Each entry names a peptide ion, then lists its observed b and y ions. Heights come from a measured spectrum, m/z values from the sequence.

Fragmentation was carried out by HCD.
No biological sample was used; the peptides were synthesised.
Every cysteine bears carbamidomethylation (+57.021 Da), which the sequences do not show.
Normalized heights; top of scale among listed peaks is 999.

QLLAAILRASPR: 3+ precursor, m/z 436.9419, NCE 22
477.796/999 y9^2
534.338/859 y10^2
442.277/629 y8^2
406.759/210 y7^2
497.308/170 b5
590.880/80 y11^2
350.217/60 y6^2
242.150/50 b2
293.675/20 y5^2
355.234/20 b3
430.241/10 y4

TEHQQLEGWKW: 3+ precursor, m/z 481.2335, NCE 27
624.274/999 b5
576.293/839 y4
705.336/709 y5
333.192/460 y2
312.640/320 b5^2
737.358/280 b6
496.215/200 b4
205.097/150 y1
368.156/130 b3
369.182/120 b6^2
818.420/120 y6
519.271/110 y3
231.098/50 b2
288.650/50 y4^2
433.704/50 b7^2
670.823/40 y10^2
248.611/30 b4^2
260.139/30 y3^2
409.713/30 y6^2
619.302/30 b10^2
866.400/30 b7
923.422/30 b8
1109.501/30 b9
353.171/20 y5^2

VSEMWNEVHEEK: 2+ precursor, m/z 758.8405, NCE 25
709.306/999 y11^2
1070.490/959 y8
665.790/889 y10^2
884.411/869 y7
601.269/569 y9^2
542.257/509 y4
316.150/480 b3
1201.531/410 y9
276.155/310 y2
1112.483/280 b9
770.368/270 y6
405.198/260 y3
447.191/240 b4
641.325/240 y5
1330.573/200 y10
187.108/190 b2
1241.526/180 b10
1370.568/150 b11
147.113/90 y1
633.270/90 b5
535.749/80 y8^2
975.424/80 b8
876.356/60 b7